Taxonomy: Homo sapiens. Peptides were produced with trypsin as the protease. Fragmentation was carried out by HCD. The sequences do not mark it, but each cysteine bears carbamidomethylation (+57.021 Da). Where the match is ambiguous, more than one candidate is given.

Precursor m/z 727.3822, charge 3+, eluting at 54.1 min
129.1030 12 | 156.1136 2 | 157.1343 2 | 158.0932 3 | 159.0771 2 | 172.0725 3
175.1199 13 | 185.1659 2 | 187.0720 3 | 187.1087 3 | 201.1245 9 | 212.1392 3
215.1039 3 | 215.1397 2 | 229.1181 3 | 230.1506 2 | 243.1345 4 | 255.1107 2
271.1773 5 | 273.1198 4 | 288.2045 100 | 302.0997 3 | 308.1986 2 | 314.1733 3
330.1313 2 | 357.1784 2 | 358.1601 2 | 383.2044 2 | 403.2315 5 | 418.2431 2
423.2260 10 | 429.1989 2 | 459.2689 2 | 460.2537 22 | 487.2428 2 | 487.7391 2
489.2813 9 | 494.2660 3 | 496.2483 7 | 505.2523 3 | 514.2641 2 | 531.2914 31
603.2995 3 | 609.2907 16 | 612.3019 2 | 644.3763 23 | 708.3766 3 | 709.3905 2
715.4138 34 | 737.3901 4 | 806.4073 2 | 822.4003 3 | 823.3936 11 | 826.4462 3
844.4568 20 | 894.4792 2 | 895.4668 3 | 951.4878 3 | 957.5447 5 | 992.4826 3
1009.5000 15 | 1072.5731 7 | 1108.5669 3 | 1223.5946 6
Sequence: NGTKPPLDADVN(+0.98)LEAIAGDLR 0.99
PTMs: deamidation on N12; Molecular formula: C93H154N26O34; From protein: Nuclear valosin-containing protein-like (NVL, O15381); Organism: Homo sapiens; Order not fixed by the main ion series: N1-G2, K4-A9
Assignments: 158.0932 is y1-17; 159.0771 is GT internal; 172.0725 is b2; 175.1199 is y1; 187.0720 is DA internal; 187.1087 is DV-28 internal; 201.1245 is LD-28 internal; 212.1392 is TK-18 internal; 215.1039 is DV internal; 215.1397 is LE-28 internal; 229.1181 is LD internal; 230.1506 is TK internal; 243.1345 is LE internal; 255.1107 is b3-18; 271.1773 is y2-17; 273.1198 is b3; 288.2045 is y2; 302.0997 is DAD internal; 308.1986 is PPL internal; 314.1733 is LEA internal; 330.1313 is DVN(+0.98) internal; 357.1784 is IAGD internal; 358.1601 is N(+0.98)LE internal; 383.2044 is b4-18; 403.2315 is y3; 423.2260 is PPLD internal; 429.1989 is N(+0.98)LEA internal; 460.2537 is y4; 494.2660 is PPLDA internal; 496.2483 is b10-18^2+; 505.2523 is b10^2+; 514.2641 is y5-17; 531.2914 is y5; 603.2995 is b12-18^2+; 609.2907 is PPLDAD internal; 612.3019 is b12^2+; 644.3763 is y6; 715.4138 is y7; 806.4073 is b8-17; 826.4462 is y8-18; 844.4568 is y8; 894.4792 is b9; 957.5447 is y9; 992.4826 is b10-17; 1009.5000 is b10; 1072.5731 is y10; 1108.5669 is b11; 1223.5946 is b12